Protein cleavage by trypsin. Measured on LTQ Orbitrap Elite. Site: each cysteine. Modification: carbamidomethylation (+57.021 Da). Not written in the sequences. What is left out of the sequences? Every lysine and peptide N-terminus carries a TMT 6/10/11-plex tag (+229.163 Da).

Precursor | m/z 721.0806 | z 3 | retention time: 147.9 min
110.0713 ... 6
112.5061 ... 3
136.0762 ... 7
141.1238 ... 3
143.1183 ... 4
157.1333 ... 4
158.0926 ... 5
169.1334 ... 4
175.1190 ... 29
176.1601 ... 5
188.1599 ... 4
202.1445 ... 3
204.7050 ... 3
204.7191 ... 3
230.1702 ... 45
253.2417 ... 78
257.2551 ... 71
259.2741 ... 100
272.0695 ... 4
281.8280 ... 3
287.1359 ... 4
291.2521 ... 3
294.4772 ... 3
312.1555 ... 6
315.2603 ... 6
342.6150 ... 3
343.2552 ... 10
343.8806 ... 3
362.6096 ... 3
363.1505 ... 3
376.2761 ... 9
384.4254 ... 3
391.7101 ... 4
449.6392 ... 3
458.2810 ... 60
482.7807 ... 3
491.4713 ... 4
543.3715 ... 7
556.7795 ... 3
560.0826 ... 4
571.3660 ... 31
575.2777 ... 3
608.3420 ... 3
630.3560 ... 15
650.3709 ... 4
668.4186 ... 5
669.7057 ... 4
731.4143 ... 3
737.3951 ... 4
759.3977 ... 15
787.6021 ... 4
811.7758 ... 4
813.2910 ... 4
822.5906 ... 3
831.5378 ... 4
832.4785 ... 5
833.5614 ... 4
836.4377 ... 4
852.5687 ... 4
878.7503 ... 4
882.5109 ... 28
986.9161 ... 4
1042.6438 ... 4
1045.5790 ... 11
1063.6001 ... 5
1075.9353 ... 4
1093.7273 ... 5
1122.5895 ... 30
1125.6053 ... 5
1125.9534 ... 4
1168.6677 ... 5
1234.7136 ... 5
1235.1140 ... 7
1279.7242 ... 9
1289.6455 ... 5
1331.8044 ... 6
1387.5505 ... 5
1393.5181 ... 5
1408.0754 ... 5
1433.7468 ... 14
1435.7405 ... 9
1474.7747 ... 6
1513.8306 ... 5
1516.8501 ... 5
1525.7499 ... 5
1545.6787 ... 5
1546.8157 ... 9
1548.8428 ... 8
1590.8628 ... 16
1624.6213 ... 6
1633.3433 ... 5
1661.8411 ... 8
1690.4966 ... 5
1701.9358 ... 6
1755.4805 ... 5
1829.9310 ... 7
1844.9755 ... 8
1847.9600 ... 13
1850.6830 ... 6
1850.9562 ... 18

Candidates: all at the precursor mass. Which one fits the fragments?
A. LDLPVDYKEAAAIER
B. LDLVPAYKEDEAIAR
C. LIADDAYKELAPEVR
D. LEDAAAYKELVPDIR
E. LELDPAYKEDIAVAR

A

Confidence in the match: very high, 99%
Fragment assignments:
m/z 175.1190: y1 +R
m/z 630.3560: y6
m/z 759.3977: y7 +E
m/z 1279.7242: y9 +YK
m/z 1590.8628: y12 +PVD
m/z 343.2552: b1 +L
m/z 458.2810: b2 +D
m/z 571.3660: b3 +L
m/z 668.4186: b4 +P
m/z 882.5109: b6 +VD
m/z 1045.5790: b7 +Y
m/z 158.0926: y1-17
m/z 287.1359: y2-17
m/z 315.2603: a1
m/z 543.3715: a3
m/z 312.1555: internal-PVD
m/z 650.3709: internal-YKE
m/z 832.4785: internal-PVDYK
m/z 136.0762: immonium Y
m/z 230.1702: cleaved tag